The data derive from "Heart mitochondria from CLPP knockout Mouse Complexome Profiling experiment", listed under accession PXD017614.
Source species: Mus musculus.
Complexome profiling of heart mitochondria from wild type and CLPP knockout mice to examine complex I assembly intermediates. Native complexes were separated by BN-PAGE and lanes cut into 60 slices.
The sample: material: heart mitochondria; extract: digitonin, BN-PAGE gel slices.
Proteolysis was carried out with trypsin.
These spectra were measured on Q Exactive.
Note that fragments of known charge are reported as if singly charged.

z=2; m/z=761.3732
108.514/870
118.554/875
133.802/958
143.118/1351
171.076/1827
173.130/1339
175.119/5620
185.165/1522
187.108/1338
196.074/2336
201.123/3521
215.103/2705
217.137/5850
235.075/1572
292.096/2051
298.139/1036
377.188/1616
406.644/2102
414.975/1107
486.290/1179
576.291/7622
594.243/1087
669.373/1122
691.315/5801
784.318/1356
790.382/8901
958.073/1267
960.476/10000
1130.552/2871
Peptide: VDISM[+15.9949]GLVDC[+57.0215]IQR (near certain, 99%)
PTMs: oxidation on M5 and carbamidomethylation on C10; Chemical formula: C62H108N18O22S2; Mass error: -0.6 ppm; Intensity explained: 66%; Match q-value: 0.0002; From protein: Carnitine O-palmitoyltransferase 1, muscle isoform (Cpt1b, Q924X2); Position in protein: 77-89; Organism: Mus musculus; Precursor neutral mass: 1520.732 Da; Order not shown by the fragments: V1-D2, I3-M5, G6-L7, C10-Q12
Fragment annotation:
internal IS-CO	173.130
y1	175.119
a2	187.108
internal IS	201.123
b2	215.103
internal SM[+15.9949]	235.075
internal SM[+15.9949]G	292.096
y4	576.291
y5	691.315
y6	790.382
y8	960.476
y10-CH4SO	1130.552